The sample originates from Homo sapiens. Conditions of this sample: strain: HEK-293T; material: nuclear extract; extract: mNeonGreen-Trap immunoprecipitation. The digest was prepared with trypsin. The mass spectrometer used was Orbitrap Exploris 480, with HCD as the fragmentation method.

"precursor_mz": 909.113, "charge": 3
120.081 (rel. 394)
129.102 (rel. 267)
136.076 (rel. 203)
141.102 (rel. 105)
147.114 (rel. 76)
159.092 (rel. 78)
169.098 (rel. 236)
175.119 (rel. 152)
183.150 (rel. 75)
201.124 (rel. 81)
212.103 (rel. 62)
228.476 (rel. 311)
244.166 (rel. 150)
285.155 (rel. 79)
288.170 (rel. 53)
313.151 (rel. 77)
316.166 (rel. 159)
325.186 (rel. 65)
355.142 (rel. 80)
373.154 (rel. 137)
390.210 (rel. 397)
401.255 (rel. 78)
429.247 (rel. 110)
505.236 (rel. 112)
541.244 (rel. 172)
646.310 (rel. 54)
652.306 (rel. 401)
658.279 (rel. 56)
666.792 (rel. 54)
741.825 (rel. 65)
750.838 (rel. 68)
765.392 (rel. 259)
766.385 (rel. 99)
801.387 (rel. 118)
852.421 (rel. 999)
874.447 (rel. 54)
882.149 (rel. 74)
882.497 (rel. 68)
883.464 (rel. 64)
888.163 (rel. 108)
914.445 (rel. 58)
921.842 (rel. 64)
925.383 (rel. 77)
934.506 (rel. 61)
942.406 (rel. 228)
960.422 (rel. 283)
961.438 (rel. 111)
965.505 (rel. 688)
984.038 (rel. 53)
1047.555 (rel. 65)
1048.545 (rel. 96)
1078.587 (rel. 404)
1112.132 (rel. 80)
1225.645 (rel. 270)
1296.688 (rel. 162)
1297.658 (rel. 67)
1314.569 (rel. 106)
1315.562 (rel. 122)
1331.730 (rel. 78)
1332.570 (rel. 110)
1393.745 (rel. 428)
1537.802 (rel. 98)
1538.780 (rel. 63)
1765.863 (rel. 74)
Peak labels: 175.119 -> y1 | 390.210 -> y4 | 505.236 -> y5 | 652.306 -> y6 | 765.392 -> y7 | 852.421 -> y8 | 965.505 -> y9 | 1078.587 -> y10 | 1225.645 -> y11 | 1296.688 -> y12 | 1393.745 -> y13 | 1537.802 -> y15 | 883.464 -> y17^2+ | 960.422 -> b9 | 1332.570 -> b13 | 666.792 -> b13^2+ | 750.838 -> b15^2+ | 316.166 -> y3-NH3 | 874.447 -> y17-H2O^2+ | 942.406 -> b9-H2O | 1314.569 -> b13-H2O | 1315.562 -> b13-NH3 | 658.279 -> b13-NH3^2+ | 741.825 -> b15-H2O^2+ | 141.102 -> int PA-CO | 169.098 -> int PA | 201.124 -> int LS | 313.151 -> int GSPA | 373.154 -> int PMGS | 429.247 -> int PAFL | 541.244 -> int PMGSPA | 120.081 -> F immonium
Match: QDASEKDSVPMGSPAFLLSLFDGGTR
Reliability: 0.99
Molecular formula: C118H185N31O41S
Intensity explained: 70%
Cleavages seen: 13 of 25
Protein: Isoform 2 of Bromodomain-containing protein 8 (BRD8, Q9H0E9-2)
Location: 912-937
Taxon: Homo sapiens